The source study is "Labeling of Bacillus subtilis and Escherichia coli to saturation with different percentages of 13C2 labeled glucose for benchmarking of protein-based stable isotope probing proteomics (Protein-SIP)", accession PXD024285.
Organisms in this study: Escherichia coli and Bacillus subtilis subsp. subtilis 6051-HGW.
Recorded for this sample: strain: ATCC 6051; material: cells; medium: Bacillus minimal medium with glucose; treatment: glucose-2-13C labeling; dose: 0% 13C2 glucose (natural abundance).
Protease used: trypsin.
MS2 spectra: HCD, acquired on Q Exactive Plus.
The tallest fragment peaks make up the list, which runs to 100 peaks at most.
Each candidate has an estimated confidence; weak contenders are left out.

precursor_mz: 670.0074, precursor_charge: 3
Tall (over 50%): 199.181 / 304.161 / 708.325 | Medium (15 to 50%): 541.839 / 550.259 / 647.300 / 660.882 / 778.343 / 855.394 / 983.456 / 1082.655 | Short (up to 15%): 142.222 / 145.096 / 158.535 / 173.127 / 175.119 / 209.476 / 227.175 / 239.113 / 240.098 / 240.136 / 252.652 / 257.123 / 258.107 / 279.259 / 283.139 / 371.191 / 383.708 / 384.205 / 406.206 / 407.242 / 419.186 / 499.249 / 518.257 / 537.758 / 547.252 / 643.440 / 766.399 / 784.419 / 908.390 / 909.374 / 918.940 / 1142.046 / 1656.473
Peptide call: LIDAAQTALQQFGTGSSGSR - 0.90
Modified residues: none | Formula: C84H138N26O31 | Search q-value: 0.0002 | Measured neutral mass: 2007.000 Da | Order not fixed by the main ion series: D3-A8, L9-Q10, G13-T14, G15-S16, S17-S19
Assigned peaks:
708.325,y8
199.181,a2
550.259,y6
855.394,y9
983.456,y10
257.123,internal QQ
258.107,internal DAA
175.119,y1
766.399,b8-H2O
406.206,y4
227.175,b2
371.191,internal IDAA
784.419,b8
547.252,y11-H2O++
Probable co-eluting peptide: GSITLDGKDVLEMEVDER/3 at m/z 669.33, with y2 304.161, y3 419.186, y4 518.257, y5 647.300, y6 778.343